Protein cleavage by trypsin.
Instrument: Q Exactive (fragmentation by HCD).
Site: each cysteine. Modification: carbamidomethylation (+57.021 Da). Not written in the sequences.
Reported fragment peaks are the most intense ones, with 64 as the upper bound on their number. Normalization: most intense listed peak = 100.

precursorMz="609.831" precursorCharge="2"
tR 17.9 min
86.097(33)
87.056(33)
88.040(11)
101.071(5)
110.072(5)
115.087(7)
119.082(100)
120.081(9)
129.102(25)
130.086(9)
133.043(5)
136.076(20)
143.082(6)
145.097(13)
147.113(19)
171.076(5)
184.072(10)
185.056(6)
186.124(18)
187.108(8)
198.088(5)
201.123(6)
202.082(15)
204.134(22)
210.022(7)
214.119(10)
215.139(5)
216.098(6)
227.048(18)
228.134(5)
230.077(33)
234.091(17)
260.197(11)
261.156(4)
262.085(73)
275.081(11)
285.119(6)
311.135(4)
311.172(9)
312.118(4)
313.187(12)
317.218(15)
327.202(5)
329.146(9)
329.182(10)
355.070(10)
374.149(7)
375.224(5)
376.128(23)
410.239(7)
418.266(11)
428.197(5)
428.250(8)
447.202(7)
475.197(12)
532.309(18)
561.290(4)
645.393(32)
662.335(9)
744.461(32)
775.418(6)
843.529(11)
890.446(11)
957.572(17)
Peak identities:
- 86.097: imm. L/I
- 87.056: imm. N
- 129.102: y1-H2O
- 130.086: y1-NH3
- 133.043: imm. C(cam)
- 147.113: y1
- 186.124: y2-H2O
- 187.108: y2-NH3
- 204.134: y2
- 234.091: a2
- 262.085: b2
- 311.172: INT-H2O internal
- 313.187: NVV internal
- 317.218: y3
- 327.202: VIN internal
- 329.182: INT internal
- 374.149: CNV internal
- 376.128: b3
- 418.266: y4
- 428.250: VINT internal
- 447.202: a4
- 475.197: b4
- 532.309: y5
- 645.393: y6
- 744.461: y7
- 843.529: y8
- 957.572: y9
Possible identities: {"TCNVVINTLGK": "almost certain, 99%"}
Modifications: only the fixed ones
Calculated monoisotopic mass: 1217.6438 Da
Neutral mass: 1217.647 Da